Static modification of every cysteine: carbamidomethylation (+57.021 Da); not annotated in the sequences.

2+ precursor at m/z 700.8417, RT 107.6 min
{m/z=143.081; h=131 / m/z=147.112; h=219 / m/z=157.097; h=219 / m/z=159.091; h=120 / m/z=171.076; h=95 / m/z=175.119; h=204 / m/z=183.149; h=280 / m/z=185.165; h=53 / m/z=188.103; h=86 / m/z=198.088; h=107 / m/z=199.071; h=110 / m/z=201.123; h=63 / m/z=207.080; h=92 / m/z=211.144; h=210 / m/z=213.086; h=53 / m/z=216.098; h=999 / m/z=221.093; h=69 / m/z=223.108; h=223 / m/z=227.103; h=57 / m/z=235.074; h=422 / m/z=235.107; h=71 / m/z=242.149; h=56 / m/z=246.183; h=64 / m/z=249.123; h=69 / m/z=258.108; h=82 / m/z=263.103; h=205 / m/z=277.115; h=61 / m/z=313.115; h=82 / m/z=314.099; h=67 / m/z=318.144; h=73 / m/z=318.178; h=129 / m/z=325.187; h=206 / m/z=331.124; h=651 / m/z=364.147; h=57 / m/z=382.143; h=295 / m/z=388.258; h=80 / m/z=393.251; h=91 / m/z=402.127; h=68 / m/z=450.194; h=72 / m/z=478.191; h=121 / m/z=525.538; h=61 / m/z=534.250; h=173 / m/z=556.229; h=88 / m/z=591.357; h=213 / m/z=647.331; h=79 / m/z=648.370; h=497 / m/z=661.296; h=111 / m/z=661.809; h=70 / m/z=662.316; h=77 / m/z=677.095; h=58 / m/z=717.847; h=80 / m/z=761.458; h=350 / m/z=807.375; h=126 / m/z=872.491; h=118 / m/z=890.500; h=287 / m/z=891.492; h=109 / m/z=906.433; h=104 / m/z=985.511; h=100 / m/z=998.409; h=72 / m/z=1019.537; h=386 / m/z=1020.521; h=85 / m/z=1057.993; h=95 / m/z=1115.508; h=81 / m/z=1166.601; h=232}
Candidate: M[+15.9949]SFEELGPTFVK
Chance of being right: 99%
Mods: oxidation on M1
Error: -0.4 ppm
Share of listed intensity explained: 34%
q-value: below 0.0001
Ions assigned: 147.112 (y(1)), 246.183 (y(2)), 393.251 (y(3)), 591.357 (y(5)), 648.370 (y(6)), 761.458 (y(7)), 890.500 (y(8)), 1019.537 (y(9)), 1166.601 (y(10)), 235.074 (b(2)), 382.143 (b(3)), 872.491 (y(8)-H2O), 171.076 (b(2)-CH4SO), 318.144 (b(3)-CH4SO), 207.080 (a(2))

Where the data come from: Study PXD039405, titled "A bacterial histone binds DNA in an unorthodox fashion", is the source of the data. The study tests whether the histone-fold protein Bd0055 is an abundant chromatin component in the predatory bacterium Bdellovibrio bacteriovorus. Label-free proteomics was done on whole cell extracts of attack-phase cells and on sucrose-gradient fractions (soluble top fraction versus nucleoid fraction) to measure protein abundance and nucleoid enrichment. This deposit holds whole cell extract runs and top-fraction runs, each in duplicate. Proteolytic enzyme: trypsin. Acquired with HCD fragmentation.